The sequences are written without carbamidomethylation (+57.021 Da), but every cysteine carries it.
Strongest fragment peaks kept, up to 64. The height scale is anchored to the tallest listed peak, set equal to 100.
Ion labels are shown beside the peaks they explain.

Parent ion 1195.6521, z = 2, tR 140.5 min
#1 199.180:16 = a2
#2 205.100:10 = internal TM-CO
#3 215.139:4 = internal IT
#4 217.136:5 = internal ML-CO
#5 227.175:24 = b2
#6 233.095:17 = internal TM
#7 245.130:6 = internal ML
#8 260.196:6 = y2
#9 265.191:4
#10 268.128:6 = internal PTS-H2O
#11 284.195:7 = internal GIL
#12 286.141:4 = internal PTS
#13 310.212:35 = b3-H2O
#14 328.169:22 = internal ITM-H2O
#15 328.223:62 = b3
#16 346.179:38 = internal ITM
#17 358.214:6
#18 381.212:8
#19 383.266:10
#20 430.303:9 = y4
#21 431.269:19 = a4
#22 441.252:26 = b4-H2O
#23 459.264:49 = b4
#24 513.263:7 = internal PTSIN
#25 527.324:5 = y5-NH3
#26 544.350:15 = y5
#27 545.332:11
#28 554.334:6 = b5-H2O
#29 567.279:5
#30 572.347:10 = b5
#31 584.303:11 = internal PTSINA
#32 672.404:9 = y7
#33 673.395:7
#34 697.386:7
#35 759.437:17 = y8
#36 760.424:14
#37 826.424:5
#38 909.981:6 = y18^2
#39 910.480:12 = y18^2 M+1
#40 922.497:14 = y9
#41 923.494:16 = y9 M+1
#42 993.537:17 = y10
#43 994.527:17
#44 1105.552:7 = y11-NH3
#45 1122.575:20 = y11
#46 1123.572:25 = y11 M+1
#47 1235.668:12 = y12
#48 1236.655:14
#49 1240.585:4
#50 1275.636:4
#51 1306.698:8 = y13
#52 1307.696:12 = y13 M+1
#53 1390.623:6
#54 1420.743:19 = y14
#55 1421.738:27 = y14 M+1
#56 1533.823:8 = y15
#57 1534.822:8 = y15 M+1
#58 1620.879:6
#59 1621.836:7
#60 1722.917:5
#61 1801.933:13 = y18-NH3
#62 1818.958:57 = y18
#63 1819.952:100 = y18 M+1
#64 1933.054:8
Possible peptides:
1) IITMLPTSINAIEAYSGANGILK, confident, 99%
Mods: none; Molecular formula: C107H180N26O33S; Monoisotopic mass: 2389.2927 Da; Explained intensity: 85%; Observed mass: 2389.290 Da

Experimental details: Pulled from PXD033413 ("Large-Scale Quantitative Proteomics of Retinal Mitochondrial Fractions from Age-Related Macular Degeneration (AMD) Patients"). The sample analysed here came from Homo sapiens. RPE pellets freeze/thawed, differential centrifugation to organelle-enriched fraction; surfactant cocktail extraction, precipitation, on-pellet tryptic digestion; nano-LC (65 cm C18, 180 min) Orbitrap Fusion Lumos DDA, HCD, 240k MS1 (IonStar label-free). Recorded for this sample: material: retinal pigment epithelium, organelle-enriched fraction; clinical group: early AMD (Minnesota Grading System stage 2). Digestion protease: trypsin. Run on Orbitrap Fusion Lumos.